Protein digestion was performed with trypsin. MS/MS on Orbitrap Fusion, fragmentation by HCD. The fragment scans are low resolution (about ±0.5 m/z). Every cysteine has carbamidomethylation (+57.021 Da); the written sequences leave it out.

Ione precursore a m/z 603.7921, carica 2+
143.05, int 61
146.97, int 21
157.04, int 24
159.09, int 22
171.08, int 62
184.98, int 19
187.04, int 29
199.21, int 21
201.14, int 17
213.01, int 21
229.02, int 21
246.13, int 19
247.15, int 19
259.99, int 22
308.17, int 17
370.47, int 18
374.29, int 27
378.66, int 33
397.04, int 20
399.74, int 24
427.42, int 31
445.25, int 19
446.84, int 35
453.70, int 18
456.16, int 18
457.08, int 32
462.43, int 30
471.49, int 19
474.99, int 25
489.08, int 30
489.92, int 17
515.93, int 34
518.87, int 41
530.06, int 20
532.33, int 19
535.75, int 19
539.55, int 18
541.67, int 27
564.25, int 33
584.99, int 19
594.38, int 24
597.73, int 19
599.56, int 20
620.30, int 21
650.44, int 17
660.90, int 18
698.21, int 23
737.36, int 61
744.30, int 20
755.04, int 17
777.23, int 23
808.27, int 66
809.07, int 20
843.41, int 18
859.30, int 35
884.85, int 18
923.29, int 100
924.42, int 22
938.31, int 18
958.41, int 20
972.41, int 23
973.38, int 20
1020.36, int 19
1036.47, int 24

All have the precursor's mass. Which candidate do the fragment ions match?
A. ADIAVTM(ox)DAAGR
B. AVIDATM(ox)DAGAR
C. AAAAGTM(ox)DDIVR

AVIDATM(ox)DAGAR, listed as B.

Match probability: 0.99
What each peak is: y2 246.13, y4 374.29, y5 489.08, y7 737.36, y8 808.27, y9 923.29, y9^2 462.43, y10 1036.47, y10^2 518.87, b2 171.08, y1-H2O 157.04, y2-NH3 229.02, a2 143.05, y9 iso1 924.42